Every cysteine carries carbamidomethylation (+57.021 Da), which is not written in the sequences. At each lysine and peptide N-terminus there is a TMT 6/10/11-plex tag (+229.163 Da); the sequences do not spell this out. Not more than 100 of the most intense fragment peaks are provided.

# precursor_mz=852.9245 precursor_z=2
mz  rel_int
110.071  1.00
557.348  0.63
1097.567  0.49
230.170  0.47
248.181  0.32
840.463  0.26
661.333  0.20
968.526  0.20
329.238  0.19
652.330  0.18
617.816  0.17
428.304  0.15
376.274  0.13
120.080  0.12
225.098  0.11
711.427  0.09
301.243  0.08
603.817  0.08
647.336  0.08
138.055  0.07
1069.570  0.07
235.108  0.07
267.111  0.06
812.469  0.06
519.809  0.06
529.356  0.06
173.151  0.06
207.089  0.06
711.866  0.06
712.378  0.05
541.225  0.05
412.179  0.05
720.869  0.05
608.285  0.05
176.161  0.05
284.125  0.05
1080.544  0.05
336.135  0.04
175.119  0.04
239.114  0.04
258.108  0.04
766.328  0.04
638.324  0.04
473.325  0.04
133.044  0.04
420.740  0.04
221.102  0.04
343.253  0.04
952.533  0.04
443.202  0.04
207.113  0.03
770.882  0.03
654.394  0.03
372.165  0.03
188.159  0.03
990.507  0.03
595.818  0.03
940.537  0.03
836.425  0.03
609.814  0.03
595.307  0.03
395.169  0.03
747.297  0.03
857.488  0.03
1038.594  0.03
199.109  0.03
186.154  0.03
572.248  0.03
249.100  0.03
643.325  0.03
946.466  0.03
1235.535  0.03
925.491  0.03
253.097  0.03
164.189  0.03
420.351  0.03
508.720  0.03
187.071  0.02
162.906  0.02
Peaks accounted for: 608.285 = y5 | 329.238 = b1 | 428.304 = b2 | 557.348 = b3 | 654.394 = b4 | 711.427 = b5 | 840.463 = b6 | 968.526 = b7 | 1097.567 = b8 | 617.816 = b9++ | 661.333 = b10++ | 1080.544 = b8-NH3 | 652.330 = b10-H2O++ | 301.243 = a1 | 529.356 = a3 | 812.469 = a6 | 1069.570 = a8 | 187.071 = int. GE | 207.089 = int. HS-H2O | 207.113 = int. SF-CO | 225.098 = int. HS | 235.108 = int. SF | 258.108 = int. EQ | 284.125 = int. EPG | 372.165 = int. HSF | 395.169 = int. QEH | 412.179 = int. PGEQ | 443.202 = int. HSFA | 541.225 = int. PGEQE | 110.071 = Imm-H | 120.080 = Imm-F | 230.170 = whole tag
Likeliest peptide: VVEPGEQEHSFAF, very strong
Modifications: only the fixed ones; Precursor mass error: -0.8 ppm; Bond coverage: 10 of 12; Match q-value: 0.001; Observed mass: 1703.834 Da; Order not fixed by the main ion series: F11-F13

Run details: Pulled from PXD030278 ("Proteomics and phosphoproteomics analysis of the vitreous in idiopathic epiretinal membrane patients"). Source organism: Homo sapiens. Sample conditions: material: vitreous humor. Digested with trypsin. The mass spectrometer used was Orbitrap Exploris 480, with HCD as the fragmentation method.